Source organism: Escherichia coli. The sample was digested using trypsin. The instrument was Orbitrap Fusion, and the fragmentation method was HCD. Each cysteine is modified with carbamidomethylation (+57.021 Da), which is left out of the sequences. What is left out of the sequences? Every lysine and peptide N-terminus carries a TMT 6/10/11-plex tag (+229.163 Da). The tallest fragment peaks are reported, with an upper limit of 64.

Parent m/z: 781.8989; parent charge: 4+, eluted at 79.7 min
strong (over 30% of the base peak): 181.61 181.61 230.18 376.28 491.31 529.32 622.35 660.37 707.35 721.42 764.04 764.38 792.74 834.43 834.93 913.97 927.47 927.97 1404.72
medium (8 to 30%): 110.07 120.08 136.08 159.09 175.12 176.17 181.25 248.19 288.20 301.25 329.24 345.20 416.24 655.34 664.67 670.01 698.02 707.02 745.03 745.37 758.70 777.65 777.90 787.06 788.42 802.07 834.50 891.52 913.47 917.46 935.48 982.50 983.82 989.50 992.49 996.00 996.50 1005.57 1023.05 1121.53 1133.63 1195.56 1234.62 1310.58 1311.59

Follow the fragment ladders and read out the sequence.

The precursor ion at m/z 781.8989 carries charge 4+, so its neutral mass is 3123.566 Da.

y ladder, read from the C-terminal end, beginning with water plus a proton (19.018):
y1 376.28: +357.26 = K(+229.16)
y2 491.31: +115.03 = D
y3 622.35: +131.04 = M
y4 721.42: +99.07 = V
y5 834.50: +113.08 = L/I
y6 891.52: +57.02 = G
End of the y ladder to MH+: 2233.05 = residues not identified by this step

b series, read from the N-terminus, starting from a proton (1.007):
b1 345.20: +344.19 = D with the terminal +229.16
b2 416.24: +71.04 = A
b3 529.32: +113.08 = L/I
b4 660.37: +131.05 = M
b5 788.42: +128.05 = Q
b6 917.46: +129.04 = E
b8 1195.56: +278.10 = a gap consistent with D + Y, or F + M
b9 1310.58: +115.02 = D

Across the two ladders, b 1310.58 to the complement of y 891.52: 923.48 = residues not identified by this step

These steps get as far as DALMQE[278.10 Da]D[923.48 Da]GLVMDK, leaving the gaps open. Read L as L or I.

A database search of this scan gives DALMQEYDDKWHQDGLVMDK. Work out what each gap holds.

278.10 Da is YD, whose residues add up to 278.090.
923.48 Da is K[+229.1629]WHQD, whose residues add up to 923.482.
Whole peptide: calculated 3123.561 Da, measured 3123.566.

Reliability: 99%
Marked peaks:
376.28 → y1
491.31 → y2
622.35 → y3
721.42 → y4
834.50 → y5
891.52 → y6
1023.05 → y13++
345.20 → b1
416.24 → b2
529.32 → b3
660.37 → b4
788.42 → b5
917.46 → b6
1195.56 → b8
1310.58 → b9
834.43 → b10++
927.47 → b11++
996.00 → b12++
707.02 → b13+++
745.37 → b14+++
764.38 → b15+++
802.07 → b16+++
777.65 → precursor-NH3++++
110.07 → imm(H)
136.08 → imm(Y)
159.09 → imm(W)
707.35 → b13+++ iso1
777.90 → precursor-NH3++++ iso1
834.93 → b10++ iso1
927.97 → b11++ iso1
996.50 → b12++ iso1
1311.59 → b9 iso1